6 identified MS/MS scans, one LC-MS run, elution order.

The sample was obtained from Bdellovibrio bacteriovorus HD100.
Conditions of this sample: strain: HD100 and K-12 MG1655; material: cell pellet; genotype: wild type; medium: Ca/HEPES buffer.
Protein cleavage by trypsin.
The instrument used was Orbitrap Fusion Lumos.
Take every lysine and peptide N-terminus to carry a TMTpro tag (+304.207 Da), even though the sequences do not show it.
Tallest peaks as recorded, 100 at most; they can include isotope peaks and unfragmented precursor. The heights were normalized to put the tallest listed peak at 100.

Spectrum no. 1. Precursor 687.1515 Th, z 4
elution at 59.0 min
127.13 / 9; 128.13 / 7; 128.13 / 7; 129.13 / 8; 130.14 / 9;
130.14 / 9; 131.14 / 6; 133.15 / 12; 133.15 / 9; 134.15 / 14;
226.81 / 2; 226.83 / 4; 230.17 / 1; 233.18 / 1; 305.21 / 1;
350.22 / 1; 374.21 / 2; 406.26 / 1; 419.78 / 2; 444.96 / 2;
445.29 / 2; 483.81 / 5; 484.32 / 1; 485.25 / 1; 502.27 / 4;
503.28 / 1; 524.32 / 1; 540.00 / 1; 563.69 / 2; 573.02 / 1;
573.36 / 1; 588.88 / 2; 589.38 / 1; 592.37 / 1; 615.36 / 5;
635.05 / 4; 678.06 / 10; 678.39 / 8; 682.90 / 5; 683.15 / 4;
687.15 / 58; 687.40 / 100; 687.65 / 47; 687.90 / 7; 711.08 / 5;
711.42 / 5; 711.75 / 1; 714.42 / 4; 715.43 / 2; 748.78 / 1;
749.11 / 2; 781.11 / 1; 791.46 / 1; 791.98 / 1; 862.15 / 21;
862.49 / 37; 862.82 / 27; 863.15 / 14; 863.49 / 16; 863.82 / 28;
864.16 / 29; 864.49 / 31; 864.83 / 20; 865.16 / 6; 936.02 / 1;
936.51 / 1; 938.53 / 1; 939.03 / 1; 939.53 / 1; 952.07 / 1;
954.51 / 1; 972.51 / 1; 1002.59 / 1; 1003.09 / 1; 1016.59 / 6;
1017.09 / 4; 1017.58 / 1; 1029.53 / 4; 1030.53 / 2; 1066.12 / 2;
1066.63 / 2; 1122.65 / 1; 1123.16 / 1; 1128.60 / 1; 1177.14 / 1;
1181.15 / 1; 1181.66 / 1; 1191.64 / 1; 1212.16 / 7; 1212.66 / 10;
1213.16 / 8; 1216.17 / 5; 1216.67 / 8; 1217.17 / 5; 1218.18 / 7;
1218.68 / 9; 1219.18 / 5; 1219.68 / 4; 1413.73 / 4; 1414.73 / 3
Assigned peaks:
y3 +QAR 374.21
y4 +Q 502.27
y5 +L 615.36
y6 +V 714.42
y8 +EE 972.51
y9 +G 1029.53
y10 +V 1128.60
y13 +PTS 1413.73
y17^2 954.51
b1 +T 406.26
b2^2 +K 419.78
b3^2 +Q 483.81
b5^2 +PI 588.88
b6^3 +R 444.96
b9^3 +PTS 540.00
b10^3 +V 573.02
b12^2 +GE 952.07
b12^3 635.05
b13^2 +E 1016.59
b13^3 678.06
b14^2 +V 1066.12
b14^3 711.08
b15^2 +L 1122.65
b15^3 748.78
b16^3 +Q 791.46
y4-NH3 485.25
precursor-NH3^4 682.90
precursor^4 687.15
cleaved tag 305.21
reporter 127.13
reporter 128.13
reporter 128.13
reporter 129.13
reporter 130.14
reporter 130.14
reporter 131.14
reporter 133.15
reporter 133.15
reporter 134.15
b6^3 13C 445.29
b3^2 13C 484.32
y4 13C 503.28
b10^3 13C 573.36
b5^2 13C 589.38
b13^3 13C 678.39
precursor-NH3^4 13C 683.15
precursor^4 13C 687.40
precursor^4 13C2 687.65
precursor^4 13C3 687.90
b14^3 13C 711.42
b14^3 13C2 711.75
y6 13C 715.43
b15^3 13C 749.11
b13^2 13C 1017.09
b13^2 13C2 1017.58
y9 13C 1030.53
b14^2 13C 1066.63
b15^2 13C 1123.16
y13 13C 1414.73
Best hit: TKQPIRPTSVGEEVLQQAR - very strong

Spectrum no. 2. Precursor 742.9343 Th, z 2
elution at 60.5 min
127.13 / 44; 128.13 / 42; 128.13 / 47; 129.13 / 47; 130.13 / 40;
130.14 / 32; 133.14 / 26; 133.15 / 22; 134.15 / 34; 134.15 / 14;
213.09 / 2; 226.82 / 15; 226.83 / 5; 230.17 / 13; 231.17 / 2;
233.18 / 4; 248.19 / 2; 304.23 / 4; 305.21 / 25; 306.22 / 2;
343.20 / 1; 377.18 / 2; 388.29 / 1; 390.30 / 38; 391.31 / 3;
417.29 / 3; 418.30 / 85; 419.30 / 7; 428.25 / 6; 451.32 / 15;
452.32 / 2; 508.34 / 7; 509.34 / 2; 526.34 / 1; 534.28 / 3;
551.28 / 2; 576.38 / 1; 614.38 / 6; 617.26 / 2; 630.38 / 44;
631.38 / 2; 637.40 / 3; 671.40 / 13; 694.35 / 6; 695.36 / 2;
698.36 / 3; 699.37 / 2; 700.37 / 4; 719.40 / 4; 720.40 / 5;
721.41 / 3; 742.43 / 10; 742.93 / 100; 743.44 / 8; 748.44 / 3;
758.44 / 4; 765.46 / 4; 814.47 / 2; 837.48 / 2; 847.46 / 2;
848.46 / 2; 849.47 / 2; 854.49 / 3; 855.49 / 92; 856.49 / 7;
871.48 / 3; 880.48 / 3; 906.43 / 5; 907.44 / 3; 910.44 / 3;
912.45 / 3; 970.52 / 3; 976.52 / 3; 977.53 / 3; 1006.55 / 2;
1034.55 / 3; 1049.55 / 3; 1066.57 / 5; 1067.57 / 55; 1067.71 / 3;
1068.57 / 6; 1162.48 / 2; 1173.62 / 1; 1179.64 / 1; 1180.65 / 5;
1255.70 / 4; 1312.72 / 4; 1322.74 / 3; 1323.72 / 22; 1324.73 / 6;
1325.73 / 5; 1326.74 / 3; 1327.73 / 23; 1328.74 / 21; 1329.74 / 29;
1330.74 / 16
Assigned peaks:
y1 +K 451.32
y2 +Y 614.38
y3 +G 671.40
y4 +S 758.44
y5 +P 855.49
y5^2 428.25
y6 +D 970.52
y7 +P 1067.57
y7^2 534.28
b1 +L 418.30
b3 +PD 630.38
b5 +PS 814.47
b6 +G 871.48
b7 +Y 1034.55
y5-H2O 837.48
y7-H2O 1049.55
a1 390.30
a7 1006.55
precursor^2 742.93
internal PD 213.09
internal PDPSGY 617.26
cleaved tag 305.21
reporter 127.13
reporter 128.13
reporter 128.13
reporter 129.13
reporter 130.13
reporter 130.14
reporter 133.14
reporter 133.15
reporter 134.15
reporter 134.15
cleaved tag 13C 306.22
a1 13C 391.31
b1 13C 419.30
y1 13C 452.32
b3 13C 631.38
precursor^2 13C 743.44
y5 13C 856.49
y7 13C 1068.57
Best hit: LPDPSGYK - very strong

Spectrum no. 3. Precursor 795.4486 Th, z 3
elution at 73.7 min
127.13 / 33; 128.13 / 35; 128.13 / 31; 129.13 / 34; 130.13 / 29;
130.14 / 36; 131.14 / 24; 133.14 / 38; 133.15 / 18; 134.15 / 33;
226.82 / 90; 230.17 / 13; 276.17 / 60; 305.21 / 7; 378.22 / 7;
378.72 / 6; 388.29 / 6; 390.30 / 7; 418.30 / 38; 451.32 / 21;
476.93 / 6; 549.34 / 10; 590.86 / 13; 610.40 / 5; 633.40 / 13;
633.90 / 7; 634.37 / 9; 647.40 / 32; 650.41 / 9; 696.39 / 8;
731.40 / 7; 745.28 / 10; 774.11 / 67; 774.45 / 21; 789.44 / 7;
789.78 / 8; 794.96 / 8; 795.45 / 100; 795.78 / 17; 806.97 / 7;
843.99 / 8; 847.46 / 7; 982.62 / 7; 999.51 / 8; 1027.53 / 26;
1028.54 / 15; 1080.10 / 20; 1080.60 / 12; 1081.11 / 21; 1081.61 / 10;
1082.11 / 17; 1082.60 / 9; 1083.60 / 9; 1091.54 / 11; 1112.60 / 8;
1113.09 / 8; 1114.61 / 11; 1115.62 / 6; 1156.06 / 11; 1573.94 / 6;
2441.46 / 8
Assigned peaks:
y2 +TR 276.17
y7 847.46
y9 +PM[Oxidation] 1091.54
b1 +L 418.30
b3 +TD 634.37
b5^2 +NK 590.86
b6^2 +I 647.40
y9-CH4SO 1027.53
b4-NH3 731.40
a1 390.30
precursor-CH4SO^3 774.11
precursor-H2O^3 789.44
precursor^3 795.45
cleaved tag 305.21
reporter 127.13
reporter 128.13
reporter 128.13
reporter 129.13
reporter 130.13
reporter 130.14
reporter 131.14
reporter 133.14
reporter 133.15
reporter 134.15
precursor-CH4SO^3 13C 774.45
precursor-H2O^3 13C 789.78
y9-CH4SO 13C 1028.54
Best hit: LTDNKIPM[Oxidation]LTELDTR - strong

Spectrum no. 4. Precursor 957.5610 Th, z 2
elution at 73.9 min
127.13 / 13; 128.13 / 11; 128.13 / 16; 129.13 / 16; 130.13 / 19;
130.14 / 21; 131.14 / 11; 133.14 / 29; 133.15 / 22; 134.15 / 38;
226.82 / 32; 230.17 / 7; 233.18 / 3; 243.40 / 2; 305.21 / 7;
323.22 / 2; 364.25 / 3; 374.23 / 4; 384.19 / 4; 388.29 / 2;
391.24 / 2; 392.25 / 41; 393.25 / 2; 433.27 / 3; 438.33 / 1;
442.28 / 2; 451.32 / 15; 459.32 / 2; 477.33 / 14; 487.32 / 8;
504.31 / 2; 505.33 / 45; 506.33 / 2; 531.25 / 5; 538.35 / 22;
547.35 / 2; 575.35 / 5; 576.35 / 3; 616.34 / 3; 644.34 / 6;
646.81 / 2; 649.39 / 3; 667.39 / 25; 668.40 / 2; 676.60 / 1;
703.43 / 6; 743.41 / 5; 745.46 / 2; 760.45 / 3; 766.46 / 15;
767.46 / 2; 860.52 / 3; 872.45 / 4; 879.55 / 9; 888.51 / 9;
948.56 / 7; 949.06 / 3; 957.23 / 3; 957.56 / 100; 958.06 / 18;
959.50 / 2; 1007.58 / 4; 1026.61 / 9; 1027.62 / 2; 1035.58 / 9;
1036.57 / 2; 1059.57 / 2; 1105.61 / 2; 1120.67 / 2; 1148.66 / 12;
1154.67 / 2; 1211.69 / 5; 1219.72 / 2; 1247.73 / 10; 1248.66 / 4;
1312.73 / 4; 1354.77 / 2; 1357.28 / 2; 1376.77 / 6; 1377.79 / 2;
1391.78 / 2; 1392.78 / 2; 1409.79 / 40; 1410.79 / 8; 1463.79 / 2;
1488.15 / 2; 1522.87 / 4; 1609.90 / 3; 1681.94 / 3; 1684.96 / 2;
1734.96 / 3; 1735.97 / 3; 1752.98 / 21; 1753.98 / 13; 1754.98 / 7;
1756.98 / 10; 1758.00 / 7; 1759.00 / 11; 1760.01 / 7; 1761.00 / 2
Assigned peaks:
y1 +K 451.32
y2 +S 538.35
y3 +E 667.39
y4 +V 766.46
y5 +L 879.55
y6 +F 1026.61
y7 +Q 1154.67
y8 +G 1211.69
y9 +T 1312.73
y10 +P 1409.79
y11 +I 1522.87
b1 +S 392.25
b2 +I 505.33
b4 +PT 703.43
b5 +G 760.45
b6 +Q 888.51
b7 +F 1035.58
b8 +L 1148.66
b9 +V 1247.73
b10 +E 1376.77
b11 +S 1463.79
y3-H2O 649.39
y10-H2O 1391.78
b2-H2O 487.32
a1 364.25
a2 477.33
a6 860.52
a7 1007.58
a8 1120.67
precursor-H2O^2 948.56
precursor^2 957.56
internal PTGQ 384.19
internal PTGQF 531.25
internal PTGQFL 644.34
cleaved tag 305.21
reporter 127.13
reporter 128.13
reporter 128.13
reporter 129.13
reporter 130.13
reporter 130.14
reporter 131.14
reporter 133.14
reporter 133.15
reporter 134.15
b1 13C 393.25
b2 13C 506.33
y3 13C 668.40
y4 13C 767.46
precursor-H2O^2 13C 949.06
precursor^2 13C 958.06
y6 13C 1027.62
b10 13C 1377.79
y10-H2O 13C 1392.78
y10 13C 1410.79
Best hit: SIPTGQFLVESK - very strong

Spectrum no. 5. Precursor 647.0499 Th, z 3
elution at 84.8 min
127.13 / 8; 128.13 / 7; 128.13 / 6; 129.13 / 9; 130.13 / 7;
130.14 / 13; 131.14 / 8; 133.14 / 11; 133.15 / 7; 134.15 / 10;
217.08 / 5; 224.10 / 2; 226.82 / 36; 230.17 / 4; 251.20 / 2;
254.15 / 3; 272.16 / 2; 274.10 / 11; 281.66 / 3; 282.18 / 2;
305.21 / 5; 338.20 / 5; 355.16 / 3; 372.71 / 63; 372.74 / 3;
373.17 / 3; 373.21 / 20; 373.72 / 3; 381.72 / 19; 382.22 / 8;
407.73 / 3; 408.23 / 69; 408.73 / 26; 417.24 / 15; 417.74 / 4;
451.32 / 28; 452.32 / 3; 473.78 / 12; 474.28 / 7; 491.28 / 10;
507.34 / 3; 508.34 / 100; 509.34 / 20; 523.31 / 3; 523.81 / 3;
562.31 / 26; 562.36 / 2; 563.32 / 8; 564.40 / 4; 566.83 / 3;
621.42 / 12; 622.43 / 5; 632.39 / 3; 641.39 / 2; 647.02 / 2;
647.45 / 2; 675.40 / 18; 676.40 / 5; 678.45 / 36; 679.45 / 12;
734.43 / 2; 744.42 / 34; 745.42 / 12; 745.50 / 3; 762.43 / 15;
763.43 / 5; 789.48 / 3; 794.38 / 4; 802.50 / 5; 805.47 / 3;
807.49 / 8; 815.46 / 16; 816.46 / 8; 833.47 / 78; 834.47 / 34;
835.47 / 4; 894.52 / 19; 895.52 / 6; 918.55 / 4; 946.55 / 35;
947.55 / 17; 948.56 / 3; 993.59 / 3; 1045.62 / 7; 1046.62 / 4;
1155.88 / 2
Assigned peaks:
y1 +K 451.32
y2 +G 508.34
y3 +L 621.42
y4 +G 678.45
y5 +E 807.49
y6 +S 894.52
y7 +V 993.59
b2 +GE 491.28
b3 +A 562.31
b4 +L 675.40
b5 +S 762.43
b6 +A 833.47
b7 +L 946.55
b8 +V 1045.62
y5-H2O 789.48
b5-H2O 744.42
b6-H2O 815.46
a5 734.43
a6 805.47
a7 918.55
internal SE 217.08
internal ALS-H2O 254.15
internal ALS 272.16
internal SEG 274.10
internal VSEG 373.17
cleaved tag 305.21
reporter 127.13
reporter 128.13
reporter 128.13
reporter 129.13
reporter 130.13
reporter 130.14
reporter 131.14
reporter 133.14
reporter 133.15
reporter 134.15
y1 13C 452.32
y2 13C 509.34
b3 13C 563.32
y3 13C 622.43
b4 13C 676.40
y4 13C 679.45
b5-H2O 13C 745.42
b5 13C 763.43
b6-H2O 13C 816.46
b6 13C 834.47
b6 13C2 835.47
y6 13C 895.52
b7 13C 947.55
b7 13C2 948.56
b8 13C 1046.62
Best hit: GEALSALVSEGLGK - very strong

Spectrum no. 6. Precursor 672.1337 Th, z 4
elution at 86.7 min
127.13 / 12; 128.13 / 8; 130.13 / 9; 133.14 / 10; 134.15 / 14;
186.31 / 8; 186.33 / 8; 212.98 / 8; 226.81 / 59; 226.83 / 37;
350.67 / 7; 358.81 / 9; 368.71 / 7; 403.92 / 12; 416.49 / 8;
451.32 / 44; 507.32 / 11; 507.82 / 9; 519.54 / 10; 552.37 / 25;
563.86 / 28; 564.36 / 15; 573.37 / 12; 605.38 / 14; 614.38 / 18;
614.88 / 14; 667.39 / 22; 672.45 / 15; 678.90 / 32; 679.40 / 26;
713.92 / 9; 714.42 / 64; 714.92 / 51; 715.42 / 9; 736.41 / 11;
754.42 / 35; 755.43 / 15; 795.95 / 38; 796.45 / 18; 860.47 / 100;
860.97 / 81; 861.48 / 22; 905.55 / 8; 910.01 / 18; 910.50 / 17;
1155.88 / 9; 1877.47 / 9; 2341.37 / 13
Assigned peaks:
y1 +K 451.32
y2 +T 552.37
y3 +D 667.39
y4 +S 754.42
b3^2 +FKE 507.32
b4^2 +I 563.86
b5^2 +T 614.38
b6^2 +E 678.90
b7^2 +A 714.42
b8^2 +Y 795.95
b9^2 +E 860.47
b10^2 +V 910.01
y4-H2O 736.41
y4-H2O^2 368.71
b5-H2O^2 605.38
reporter 127.13
reporter 128.13
reporter 130.13
reporter 133.14
reporter 134.15
b3^2 13C 507.82
b4^2 13C 564.36
b5^2 13C 614.88
b6^2 13C 679.40
b7^2 13C 714.92
b7^2 13C2 715.42
y4 13C 755.43
b8^2 13C 796.45
b9^2 13C 860.97
b9^2 13C2 861.48
Best hit: FKEITEAYEVLSDTK - very strong